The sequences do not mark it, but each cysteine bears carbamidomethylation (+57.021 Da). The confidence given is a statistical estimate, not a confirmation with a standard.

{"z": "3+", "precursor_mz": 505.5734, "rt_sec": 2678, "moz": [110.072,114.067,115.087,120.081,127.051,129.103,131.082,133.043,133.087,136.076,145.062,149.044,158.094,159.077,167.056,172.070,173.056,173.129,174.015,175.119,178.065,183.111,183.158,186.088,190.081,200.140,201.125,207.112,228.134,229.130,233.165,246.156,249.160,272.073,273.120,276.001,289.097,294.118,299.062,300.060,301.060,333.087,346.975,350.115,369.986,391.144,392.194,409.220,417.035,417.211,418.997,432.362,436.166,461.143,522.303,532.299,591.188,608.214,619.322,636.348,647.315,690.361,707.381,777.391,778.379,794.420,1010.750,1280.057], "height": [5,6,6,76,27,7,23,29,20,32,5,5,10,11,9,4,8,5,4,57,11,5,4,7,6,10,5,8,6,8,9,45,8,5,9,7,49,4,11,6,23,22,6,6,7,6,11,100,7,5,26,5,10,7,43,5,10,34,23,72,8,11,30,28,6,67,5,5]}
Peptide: GDCQFLSANLYAR
Estimated probability: 99%
Mods: only the fixed ones
Molecular formula: C65H99N19O21S
Calculated mass: 1513.6984 Da
Source protein: Coatomer subunit beta (SMACR_07343, A0A8S8ZH61)
Position in protein: 893-905
Measured neutral mass: 1513.698 Da
What each peak is: 409.220 [y3], 120.081 [imm. F], 636.348 [y5], 794.420 [y7], 175.119 [y1], 289.097 [int(CQ)], 246.156 [y2], 522.303 [y4], 608.214 [b5], 136.076 [imm. Y], 707.381 [y6], 133.043 [imm. C(cam)], 777.391 [y7-NH3], 131.082 [int(SA-CO)], 619.322 [y5-NH3], 333.087 [b3], 159.077 [int(SA)], 690.361 [y6-NH3], 392.194 [y3-NH3], 200.140 [int(NL-CO)], 591.188 [b5-NH3], 436.166 [int(CQF)], 158.094 [y1-NH3], 273.120 [int(SAN)], 229.130 [y2-NH3], 173.056 [b2], 186.088 [int(AN)], 461.143 [b4], 228.134 [int(NL)], 201.125 [int(LS)], 145.062 [a2], 183.111 [int(LS-H2O)], 173.129 [int(LS-CO)]

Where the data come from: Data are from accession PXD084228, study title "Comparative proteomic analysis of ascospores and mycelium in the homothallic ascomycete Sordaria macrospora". Sample source (organism): Sordaria macrospora. The sample: genotype: wild type; medium: SWG medium. The peptides result from digestion with trypsin. For these measurements the instrument was Q Exactive HF and fragmentation was done by HCD.